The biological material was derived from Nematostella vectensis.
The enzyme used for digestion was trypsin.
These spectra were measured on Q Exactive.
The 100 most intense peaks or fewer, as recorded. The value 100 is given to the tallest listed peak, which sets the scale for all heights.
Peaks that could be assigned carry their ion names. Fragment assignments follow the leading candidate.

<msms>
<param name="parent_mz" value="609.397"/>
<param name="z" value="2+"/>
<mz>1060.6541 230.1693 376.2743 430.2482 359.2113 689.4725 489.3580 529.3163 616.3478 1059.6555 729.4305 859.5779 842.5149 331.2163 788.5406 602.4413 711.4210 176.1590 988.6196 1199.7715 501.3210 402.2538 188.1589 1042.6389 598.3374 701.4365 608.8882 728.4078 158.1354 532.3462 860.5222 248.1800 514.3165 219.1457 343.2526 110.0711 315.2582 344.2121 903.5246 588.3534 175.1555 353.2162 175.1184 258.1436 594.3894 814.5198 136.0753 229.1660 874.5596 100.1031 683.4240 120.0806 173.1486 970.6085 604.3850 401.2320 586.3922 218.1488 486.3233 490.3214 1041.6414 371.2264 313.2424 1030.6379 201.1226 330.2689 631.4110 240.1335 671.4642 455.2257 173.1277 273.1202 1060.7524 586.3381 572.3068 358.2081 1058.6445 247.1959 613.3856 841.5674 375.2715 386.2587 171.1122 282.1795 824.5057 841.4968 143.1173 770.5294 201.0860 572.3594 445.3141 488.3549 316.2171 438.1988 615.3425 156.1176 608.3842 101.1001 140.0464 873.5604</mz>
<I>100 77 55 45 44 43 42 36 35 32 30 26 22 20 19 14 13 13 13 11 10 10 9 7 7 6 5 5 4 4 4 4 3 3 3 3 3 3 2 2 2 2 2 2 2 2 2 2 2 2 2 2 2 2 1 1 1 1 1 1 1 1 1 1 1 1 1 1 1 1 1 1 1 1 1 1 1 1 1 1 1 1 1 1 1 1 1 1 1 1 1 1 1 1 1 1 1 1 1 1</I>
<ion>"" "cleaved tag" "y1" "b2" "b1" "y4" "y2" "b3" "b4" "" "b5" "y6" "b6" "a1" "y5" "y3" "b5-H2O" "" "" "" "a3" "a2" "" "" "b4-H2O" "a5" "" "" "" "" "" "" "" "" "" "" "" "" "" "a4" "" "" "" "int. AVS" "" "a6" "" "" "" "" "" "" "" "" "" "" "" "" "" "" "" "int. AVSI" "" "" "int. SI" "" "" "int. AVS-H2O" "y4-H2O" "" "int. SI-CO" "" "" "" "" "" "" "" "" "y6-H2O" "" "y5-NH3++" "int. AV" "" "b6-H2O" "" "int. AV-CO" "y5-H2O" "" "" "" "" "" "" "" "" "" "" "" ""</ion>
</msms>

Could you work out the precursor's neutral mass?
Result 1216.779 Da; calc: (m/z − 1.00728) × 2.

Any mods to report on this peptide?
Yes. Reportable: a TMT 6/10/11-plex tag on the N-terminus and a TMT 6/10/11-plex tag on K7.

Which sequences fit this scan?
  [TMT6plex]-EAVSILK[TMT6plex] | very high, 99%

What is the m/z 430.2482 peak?
m/z 430.2482 is assigned as b2, that is, the first 2 residues (EA), charge 1+.

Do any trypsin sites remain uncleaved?
No missed cleavages.